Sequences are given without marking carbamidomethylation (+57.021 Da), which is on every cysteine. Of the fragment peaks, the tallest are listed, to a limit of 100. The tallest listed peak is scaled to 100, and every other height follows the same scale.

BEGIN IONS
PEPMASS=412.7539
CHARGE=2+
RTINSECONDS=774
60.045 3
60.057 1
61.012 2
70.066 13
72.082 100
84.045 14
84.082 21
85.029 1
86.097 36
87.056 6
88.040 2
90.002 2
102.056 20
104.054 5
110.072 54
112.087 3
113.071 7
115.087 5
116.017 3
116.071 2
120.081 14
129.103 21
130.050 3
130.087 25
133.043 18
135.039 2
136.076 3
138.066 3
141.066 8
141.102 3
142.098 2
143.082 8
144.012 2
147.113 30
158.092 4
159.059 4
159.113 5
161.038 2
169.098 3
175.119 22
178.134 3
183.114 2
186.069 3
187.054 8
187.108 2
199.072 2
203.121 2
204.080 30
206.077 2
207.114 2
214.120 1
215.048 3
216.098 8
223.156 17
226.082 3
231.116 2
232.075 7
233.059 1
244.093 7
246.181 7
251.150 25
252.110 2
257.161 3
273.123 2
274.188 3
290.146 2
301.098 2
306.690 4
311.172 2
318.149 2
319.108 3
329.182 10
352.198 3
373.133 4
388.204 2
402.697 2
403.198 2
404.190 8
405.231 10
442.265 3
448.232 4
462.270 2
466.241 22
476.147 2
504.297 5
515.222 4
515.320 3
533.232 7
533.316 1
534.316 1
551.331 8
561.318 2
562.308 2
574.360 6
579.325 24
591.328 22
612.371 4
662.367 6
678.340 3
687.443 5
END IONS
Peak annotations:
147.113,y1
246.181,y2
574.360,y5
687.443,y6
251.150,b2
352.198,b3
466.241,b4
579.325,b5
129.103,y1-H2O
130.087,y1-NH3
448.232,b4-H2O
561.318,b5-H2O
223.156,a2
551.331,a5
216.098,TN internal
311.172,LTN-H2O internal
329.182,LTN internal
442.265,LTNL internal
72.082,immonium V
84.082,immonium K-NH3
86.097,immonium L/I
87.056,immonium N
110.072,immonium H
Possible peptides: {"HLTNLVK": "99%"}
PTMs: none; Chemical formula: C37H65N11O10; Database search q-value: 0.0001
Likely co-fragmented peptide: CASVMVR (2+, m/z 411.70): y1 175.119, b2 232.075, y2 274.188, b3 319.108, y3 405.231, y4 504.297, y5 591.328, y6 662.367

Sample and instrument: Digestion: trypsin. Fragmentation was done with HCD.